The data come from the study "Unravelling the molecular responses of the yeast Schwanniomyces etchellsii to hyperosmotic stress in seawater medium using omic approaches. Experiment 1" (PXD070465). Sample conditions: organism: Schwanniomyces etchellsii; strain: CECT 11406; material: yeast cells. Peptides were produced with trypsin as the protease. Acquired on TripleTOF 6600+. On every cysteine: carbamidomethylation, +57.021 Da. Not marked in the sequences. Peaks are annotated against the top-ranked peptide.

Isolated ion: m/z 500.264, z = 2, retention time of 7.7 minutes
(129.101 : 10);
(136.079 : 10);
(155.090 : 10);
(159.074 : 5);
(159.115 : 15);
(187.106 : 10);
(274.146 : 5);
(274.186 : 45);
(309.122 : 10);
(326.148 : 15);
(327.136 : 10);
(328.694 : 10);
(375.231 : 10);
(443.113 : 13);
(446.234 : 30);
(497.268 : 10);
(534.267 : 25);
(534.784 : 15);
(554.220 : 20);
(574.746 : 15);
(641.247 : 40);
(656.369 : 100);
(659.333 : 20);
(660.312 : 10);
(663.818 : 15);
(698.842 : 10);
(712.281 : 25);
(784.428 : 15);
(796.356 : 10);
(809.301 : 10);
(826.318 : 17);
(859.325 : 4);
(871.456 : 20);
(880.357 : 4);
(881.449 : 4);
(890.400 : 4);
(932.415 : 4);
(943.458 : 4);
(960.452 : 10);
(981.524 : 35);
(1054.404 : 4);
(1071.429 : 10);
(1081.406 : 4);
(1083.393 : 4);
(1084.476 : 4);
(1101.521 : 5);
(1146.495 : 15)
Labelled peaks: 274.186 y2 +VR; 446.234 y4 +GD; 656.369 y6 +PI; 784.428 y7 +Q; 871.456 y8 +S; 326.148 b3-H2O
Candidate: QSQPIGDVR
Confidence: 99%
Other candidates: none
Chemical formula: C41H70N14O15
Measured neutral mass: 998.513 Da
Order not shown by the fragments: P4-I5, G6-D7, V8-R9